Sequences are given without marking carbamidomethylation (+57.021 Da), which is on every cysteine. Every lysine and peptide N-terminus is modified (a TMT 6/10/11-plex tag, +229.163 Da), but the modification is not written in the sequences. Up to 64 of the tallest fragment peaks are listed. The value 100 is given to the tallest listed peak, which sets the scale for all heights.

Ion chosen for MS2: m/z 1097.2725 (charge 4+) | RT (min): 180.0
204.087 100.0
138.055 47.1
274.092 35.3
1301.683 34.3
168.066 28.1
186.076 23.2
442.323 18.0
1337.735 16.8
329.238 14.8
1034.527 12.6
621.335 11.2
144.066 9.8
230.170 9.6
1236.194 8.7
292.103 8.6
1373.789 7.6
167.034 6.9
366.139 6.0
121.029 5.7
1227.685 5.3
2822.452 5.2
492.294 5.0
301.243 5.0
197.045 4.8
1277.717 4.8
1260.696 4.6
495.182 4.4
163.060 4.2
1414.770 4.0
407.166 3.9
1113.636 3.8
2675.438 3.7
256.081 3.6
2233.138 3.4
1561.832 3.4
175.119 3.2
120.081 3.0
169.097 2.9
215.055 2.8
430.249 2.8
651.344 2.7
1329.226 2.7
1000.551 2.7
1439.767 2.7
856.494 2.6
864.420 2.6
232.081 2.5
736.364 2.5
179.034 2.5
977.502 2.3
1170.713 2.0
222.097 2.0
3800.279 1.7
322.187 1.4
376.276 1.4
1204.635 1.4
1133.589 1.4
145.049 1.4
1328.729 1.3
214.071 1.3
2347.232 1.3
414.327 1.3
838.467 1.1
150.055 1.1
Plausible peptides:
1) VLPN[+1913.6770]GSLFLPAVGIQDEGIFR picked at isotope +1 | very likely, 90%
Mods: an N-glycan of composition HexNAc4Hex5NeuAc1 on N4; Theoretical neutral mass: 4384.0557 Da; Intensity explained: 80%; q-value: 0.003; Protein match: Advanced glycosylation end product-specific receptor (AGER, Q15109); Position in protein: 78-98; Taxon: Homo sapiens; Order not shown by the fragments: P3-L7, G18-I19
Fragment assignments: 120.081 F immonium; 138.055 HexNAc fragment oxonium; 144.066 HexNAc fragment oxonium; 168.066 HexNAc-2H2O oxonium; 169.097 internal PA; 175.119 y_1; 186.076 HexNAc-H2O oxonium; 204.087 HexNAc oxonium; 230.170 intact tag; 274.092 NeuAc-H2O oxonium; 292.103 NeuAc oxonium; 301.243 a_1; 322.187 y_2; 329.238 b_1; 366.139 HexHexNAc oxonium; 414.327 a_2; 442.323 b_2; 492.294 y_4; 621.335 y_5; 651.344 y_12(2+); 736.364 y_6; 864.420 y_7; 977.502 y_8; 1034.527 y_9; 1133.589 y_10; 1170.713 b_9; 1204.635 y_11; 1236.194 Y0(2+); 1301.683 y_12; 1337.735 Y1(2+); 1414.770 y_13; 1561.832 y_14

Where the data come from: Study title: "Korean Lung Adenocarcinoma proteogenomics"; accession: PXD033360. Taxon: Homo sapiens. Sample conditions: material: lung tissue; clinical group: never-smoker lung adenocarcinoma without EGFR or ALK alteration; extract: tryptic peptides, high-pH reversed-phase fraction, global proteome; fraction: 8. Digestion was done with trypsin. MS2 spectra: HCD, acquired on Q Exactive.